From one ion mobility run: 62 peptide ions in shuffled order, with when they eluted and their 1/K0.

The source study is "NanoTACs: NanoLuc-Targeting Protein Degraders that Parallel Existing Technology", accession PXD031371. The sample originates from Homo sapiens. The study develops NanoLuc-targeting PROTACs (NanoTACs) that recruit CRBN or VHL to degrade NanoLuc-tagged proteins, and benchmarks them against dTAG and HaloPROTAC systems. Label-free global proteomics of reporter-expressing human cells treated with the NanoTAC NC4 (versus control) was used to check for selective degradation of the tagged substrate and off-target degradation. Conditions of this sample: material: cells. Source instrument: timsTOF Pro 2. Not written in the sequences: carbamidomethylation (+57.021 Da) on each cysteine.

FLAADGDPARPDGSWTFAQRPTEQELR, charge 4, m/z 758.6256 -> 1/K0 0.991, RT 83.0 min
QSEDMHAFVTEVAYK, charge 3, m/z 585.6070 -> 1/K0 0.810, RT 72.9 min
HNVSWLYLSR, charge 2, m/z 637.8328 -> 1/K0 0.925, RT 69.6 min
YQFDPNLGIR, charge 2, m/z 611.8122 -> 1/K0 0.894, RT 78.1 min
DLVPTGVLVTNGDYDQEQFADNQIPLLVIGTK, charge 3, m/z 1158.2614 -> 1/K0 1.102, RT 112.7 min
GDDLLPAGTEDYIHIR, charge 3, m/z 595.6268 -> 1/K0 0.856, RT 87.8 min
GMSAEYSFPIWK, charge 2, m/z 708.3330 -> 1/K0 0.965, RT 92.9 min
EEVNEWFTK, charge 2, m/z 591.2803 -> 1/K0 0.867, RT 68.2 min
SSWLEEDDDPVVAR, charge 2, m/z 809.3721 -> 1/K0 0.993, RT 79.6 min
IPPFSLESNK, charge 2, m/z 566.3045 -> 1/K0 0.838, RT 68.3 min
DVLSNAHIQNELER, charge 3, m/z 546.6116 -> 1/K0 0.791, RT 67.4 min
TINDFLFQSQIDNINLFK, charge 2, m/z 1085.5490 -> 1/K0 1.199, RT 110.8 min
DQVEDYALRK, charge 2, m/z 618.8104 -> 1/K0 0.899, RT 45.5 min
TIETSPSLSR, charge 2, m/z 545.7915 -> 1/K0 0.826, RT 43.4 min
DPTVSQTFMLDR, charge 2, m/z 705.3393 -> 1/K0 0.954, RT 78.5 min
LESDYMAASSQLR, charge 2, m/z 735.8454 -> 1/K0 0.962, RT 63.7 min
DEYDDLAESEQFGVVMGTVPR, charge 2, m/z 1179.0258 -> 1/K0 1.183, RT 101.7 min
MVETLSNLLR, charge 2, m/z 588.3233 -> 1/K0 0.896, RT 86.1 min
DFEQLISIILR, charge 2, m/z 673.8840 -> 1/K0 0.950, RT 118.7 min
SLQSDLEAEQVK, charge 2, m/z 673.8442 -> 1/K0 0.931, RT 62.1 min
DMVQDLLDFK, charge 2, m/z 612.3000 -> 1/K0 0.911, RT 104.7 min
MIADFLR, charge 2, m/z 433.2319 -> 1/K0 0.781, RT 79.7 min
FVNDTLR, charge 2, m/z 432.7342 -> 1/K0 0.778, RT 42.9 min
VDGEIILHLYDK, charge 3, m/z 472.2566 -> 1/K0 0.800, RT 83.6 min
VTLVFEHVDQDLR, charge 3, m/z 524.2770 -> 1/K0 0.813, RT 79.1 min
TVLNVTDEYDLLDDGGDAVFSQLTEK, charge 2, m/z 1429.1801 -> 1/K0 1.381, RT 110.5 min
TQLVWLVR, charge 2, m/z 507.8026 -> 1/K0 0.846, RT 84.1 min
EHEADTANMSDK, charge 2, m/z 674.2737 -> 1/K0 0.902, RT 11.5 min
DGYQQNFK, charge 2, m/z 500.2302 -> 1/K0 0.818, RT 38.6 min
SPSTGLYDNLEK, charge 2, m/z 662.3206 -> 1/K0 0.944, RT 56.6 min
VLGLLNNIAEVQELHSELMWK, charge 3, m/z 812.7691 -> 1/K0 1.028, RT 108.2 min
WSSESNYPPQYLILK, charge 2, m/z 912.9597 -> 1/K0 1.095, RT 90.0 min
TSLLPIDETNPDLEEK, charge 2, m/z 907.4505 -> 1/K0 1.088, RT 85.9 min
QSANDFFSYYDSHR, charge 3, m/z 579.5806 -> 1/K0 0.827, RT 73.7 min
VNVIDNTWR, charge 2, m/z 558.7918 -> 1/K0 0.850, RT 62.4 min
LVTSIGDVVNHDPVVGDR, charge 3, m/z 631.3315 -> 1/K0 0.818, RT 80.3 min
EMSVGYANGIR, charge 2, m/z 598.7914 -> 1/K0 0.911, RT 55.7 min
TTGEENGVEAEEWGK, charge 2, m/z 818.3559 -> 1/K0 0.983, RT 52.7 min
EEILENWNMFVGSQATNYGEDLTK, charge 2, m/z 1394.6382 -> 1/K0 1.335, RT 106.8 min
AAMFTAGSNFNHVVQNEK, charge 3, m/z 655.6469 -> 1/K0 0.840, RT 65.5 min
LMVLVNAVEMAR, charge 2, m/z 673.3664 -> 1/K0 0.954, RT 92.6 min
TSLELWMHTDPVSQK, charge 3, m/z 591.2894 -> 1/K0 0.809, RT 80.3 min
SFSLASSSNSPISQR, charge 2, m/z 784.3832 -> 1/K0 1.013, RT 63.8 min
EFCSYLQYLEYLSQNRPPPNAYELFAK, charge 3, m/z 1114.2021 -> 1/K0 1.094, RT 111.1 min
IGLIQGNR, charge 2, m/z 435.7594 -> 1/K0 0.781, RT 44.5 min
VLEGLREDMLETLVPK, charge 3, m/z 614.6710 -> 1/K0 0.869, RT 99.3 min
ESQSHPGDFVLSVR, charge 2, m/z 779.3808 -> 1/K0 1.006, RT 62.2 min
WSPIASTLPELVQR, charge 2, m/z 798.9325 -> 1/K0 1.020, RT 97.3 min
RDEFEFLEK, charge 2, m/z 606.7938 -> 1/K0 0.890, RT 66.4 min
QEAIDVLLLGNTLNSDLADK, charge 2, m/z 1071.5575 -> 1/K0 1.224, RT 107.0 min
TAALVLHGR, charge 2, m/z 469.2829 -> 1/K0 0.822, RT 36.1 min
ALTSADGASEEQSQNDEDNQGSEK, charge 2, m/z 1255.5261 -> 1/K0 1.211, RT 39.8 min
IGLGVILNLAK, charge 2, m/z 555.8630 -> 1/K0 0.881, RT 100.1 min
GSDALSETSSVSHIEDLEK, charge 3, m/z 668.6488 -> 1/K0 0.917, RT 72.4 min
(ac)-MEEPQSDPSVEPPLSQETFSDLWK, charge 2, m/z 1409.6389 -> 1/K0 1.326, RT 110.9 min
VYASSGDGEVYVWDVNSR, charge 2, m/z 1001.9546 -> 1/K0 1.117, RT 82.0 min
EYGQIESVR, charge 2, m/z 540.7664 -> 1/K0 0.865, RT 45.4 min
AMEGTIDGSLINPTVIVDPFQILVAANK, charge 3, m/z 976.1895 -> 1/K0 1.052, RT 118.5 min
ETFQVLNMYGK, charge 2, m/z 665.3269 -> 1/K0 0.927, RT 81.7 min
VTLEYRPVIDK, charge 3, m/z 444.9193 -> 1/K0 0.785, RT 59.9 min
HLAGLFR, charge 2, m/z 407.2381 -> 1/K0 0.773, RT 37.4 min
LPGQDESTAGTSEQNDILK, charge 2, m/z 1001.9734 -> 1/K0 1.110, RT 62.4 min